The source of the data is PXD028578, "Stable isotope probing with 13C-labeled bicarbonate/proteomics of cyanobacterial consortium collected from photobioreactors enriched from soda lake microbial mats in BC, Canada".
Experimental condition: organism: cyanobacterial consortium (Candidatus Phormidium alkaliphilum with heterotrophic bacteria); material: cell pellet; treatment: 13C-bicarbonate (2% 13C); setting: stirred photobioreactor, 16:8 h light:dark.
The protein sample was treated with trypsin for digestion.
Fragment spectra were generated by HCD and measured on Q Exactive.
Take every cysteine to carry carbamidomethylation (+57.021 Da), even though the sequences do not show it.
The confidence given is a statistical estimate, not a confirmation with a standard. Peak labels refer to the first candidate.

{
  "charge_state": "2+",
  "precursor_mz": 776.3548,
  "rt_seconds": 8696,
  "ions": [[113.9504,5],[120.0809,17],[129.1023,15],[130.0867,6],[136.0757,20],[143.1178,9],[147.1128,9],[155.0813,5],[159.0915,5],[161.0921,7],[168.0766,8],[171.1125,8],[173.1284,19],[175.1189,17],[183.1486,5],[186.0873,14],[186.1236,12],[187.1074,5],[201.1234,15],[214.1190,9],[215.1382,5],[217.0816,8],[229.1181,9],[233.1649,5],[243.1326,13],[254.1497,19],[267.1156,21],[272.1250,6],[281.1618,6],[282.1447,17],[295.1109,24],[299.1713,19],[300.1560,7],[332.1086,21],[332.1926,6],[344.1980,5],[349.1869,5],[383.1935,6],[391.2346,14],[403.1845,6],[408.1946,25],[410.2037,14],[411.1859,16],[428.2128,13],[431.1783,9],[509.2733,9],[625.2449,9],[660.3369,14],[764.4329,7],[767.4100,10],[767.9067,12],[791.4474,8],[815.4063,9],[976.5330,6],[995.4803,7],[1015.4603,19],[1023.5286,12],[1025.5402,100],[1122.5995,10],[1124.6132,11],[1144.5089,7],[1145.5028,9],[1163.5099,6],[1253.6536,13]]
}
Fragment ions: {"120.08": "imm. F", "129.10": "y1-H2O", "130.09": "y1-NH3", "147.11": "y1", "267.12": "a2", "295.11": "b2", "344.20": "b3-CH4SO", "391.23": "y3", "408.19": "b3", "660.34": "y6", "1015.46": "y9", "1144.51": "y10", "1145.50": "y10 13C"}
Best match: M(+15.99)FIEPEEPGDPFK
Assignment confidence: 99%
Modifications: oxidation on M1
Elemental formula: C71H102N14O23S
Calculated monoisotopic mass: 1550.6963 Da
Order taken from the database: M1-F2, P5-E7, P8-D10, P11-F12